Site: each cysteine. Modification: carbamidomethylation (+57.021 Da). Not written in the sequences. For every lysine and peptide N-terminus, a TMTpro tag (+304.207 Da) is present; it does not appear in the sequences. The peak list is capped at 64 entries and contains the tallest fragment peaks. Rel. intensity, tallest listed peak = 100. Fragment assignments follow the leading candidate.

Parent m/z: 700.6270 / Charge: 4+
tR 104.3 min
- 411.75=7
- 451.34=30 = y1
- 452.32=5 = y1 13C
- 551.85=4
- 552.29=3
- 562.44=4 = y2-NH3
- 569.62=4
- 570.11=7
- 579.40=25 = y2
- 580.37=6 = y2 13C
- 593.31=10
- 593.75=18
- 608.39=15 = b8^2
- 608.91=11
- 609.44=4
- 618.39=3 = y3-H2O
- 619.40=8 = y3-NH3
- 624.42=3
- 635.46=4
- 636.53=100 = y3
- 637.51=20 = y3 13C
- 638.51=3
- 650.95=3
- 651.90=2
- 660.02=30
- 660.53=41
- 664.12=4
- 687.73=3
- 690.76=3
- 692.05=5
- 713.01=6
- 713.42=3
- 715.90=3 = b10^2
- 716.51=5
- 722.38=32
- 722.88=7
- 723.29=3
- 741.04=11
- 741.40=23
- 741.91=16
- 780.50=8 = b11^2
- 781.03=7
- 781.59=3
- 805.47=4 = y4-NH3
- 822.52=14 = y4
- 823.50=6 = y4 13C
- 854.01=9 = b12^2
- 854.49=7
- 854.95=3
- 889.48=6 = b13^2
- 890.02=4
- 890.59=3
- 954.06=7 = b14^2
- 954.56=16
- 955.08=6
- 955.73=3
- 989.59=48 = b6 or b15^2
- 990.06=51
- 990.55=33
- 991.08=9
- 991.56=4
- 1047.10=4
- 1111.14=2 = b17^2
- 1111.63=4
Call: RQEEAALLSQEFAEAWGQK, 0.99
Formula: C112[13C]14H197N29[15N]4O38; Backbone bonds with an ion: 10 of 18; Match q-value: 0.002; Protein match: Angiotensin-converting enzyme (ACE, A0A1D5R9B8); Protein positions: 83-101; Taxon: Macaca mulatta; Order taken from the database: R1-L8, S9-Q10

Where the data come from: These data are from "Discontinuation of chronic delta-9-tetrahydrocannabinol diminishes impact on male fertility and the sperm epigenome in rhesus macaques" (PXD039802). organism=Macaca mulatta. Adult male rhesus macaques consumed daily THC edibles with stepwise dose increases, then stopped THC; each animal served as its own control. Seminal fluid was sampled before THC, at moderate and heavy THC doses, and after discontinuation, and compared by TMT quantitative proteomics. Conditions of this sample: run type: fraction series; material: seminal fluid; mixed conditions: pre-THC, moderate THC, heavy THC and post-discontinuation samples plus pooled reference. enzyme=trypsin. Analysis was carried out on Orbitrap Fusion. Expect fragment mass errors of up to 0.5 m/z.